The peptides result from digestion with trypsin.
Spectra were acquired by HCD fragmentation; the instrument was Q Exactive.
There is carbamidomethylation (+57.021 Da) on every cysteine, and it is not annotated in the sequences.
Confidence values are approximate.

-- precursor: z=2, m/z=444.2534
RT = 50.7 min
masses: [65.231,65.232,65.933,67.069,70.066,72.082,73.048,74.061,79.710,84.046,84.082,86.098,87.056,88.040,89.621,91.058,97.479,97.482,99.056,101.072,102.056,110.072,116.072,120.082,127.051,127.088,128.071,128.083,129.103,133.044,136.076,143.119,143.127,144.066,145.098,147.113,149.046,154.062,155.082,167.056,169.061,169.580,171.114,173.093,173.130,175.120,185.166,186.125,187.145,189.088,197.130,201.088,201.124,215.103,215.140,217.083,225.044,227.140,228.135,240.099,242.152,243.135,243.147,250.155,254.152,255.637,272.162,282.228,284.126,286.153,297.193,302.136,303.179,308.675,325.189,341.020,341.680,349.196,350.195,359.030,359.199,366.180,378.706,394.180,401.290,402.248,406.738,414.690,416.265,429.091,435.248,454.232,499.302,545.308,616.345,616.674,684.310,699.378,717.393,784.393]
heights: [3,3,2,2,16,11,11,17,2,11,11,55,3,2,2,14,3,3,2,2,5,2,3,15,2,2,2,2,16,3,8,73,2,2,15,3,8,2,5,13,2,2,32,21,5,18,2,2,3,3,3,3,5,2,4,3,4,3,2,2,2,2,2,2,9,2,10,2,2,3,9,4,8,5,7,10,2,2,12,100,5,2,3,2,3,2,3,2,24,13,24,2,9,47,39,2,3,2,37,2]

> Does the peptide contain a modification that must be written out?
No reportable modification.

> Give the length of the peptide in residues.
A total of 8 residues.

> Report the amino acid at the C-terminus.
Arginine, i.e. R.

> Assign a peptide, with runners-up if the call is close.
{"GLTAELQR": "99%"}

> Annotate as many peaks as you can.
imm(T) 74.061 | imm(E-H2O) 84.046 | imm(L/I) 86.098 | imm(Q) 101.072 | imm(E) 102.056 | a2+ 143.119 | int. TA-CO 145.098 | int. TA-H2O 155.082 | b2+ 171.114 | int. TA 173.093 | y1+ 175.120 | int. LT-CO 187.145 | int. LT-H2O 197.130 | int. AE 201.088 | int. LT 215.140 | int. LQ 242.152 | int. EL 243.135 | b3-H2O+ 254.152 | b3+ 272.162 | int. TAE-H2O 284.126 | y2-NH3+ 286.153 | int. TAE 302.136 | y2+ 303.179 | y5++ 308.675 | b4-H2O+ 325.189 | y6-H2O++ 350.195 | y6++ 359.199 | y7-H2O++ 406.738 | y3+ 416.265 | precursor-H2O++ 435.248 | b5-H2O+ 454.232 | y4+ 545.308 | y5+ 616.345 | y6-H2O+ 699.378 | y6+ 717.393